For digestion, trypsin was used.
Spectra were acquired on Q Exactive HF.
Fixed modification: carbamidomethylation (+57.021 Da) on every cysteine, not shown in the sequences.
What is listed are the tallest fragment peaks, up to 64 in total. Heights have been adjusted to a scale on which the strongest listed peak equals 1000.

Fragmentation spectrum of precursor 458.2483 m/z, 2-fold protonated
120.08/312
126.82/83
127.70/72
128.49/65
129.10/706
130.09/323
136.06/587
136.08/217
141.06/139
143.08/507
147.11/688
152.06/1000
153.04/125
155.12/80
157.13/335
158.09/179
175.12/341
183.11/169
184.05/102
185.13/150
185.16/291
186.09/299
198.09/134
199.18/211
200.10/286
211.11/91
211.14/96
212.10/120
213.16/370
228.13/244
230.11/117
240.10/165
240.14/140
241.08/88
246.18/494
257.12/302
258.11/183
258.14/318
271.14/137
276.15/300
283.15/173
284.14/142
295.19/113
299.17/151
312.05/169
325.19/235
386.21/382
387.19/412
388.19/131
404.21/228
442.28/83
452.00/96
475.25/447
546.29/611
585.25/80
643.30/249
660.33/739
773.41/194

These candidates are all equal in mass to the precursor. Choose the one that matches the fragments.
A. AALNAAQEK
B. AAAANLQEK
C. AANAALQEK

A, peptide AALNAAQEK. Matched fragment ions of the b and y series: 8 for A, 5 for B and 6 for C.

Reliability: 0.99
Peaks accounted for: y1-H2O 129.10 | y1-NH3 130.09 | b2 143.08 | y1 147.11 | internal-NAA 257.12 | y2-H2O 258.14 | internal-AAQ 271.14 | y2 276.15 | internal-ALN 299.17 | y3-H2O 386.21 | y3-NH3 387.19 | y3 404.21 | y4 475.25 | y5 546.29 | y6-NH3 643.30 | y6 660.33 | y7 773.41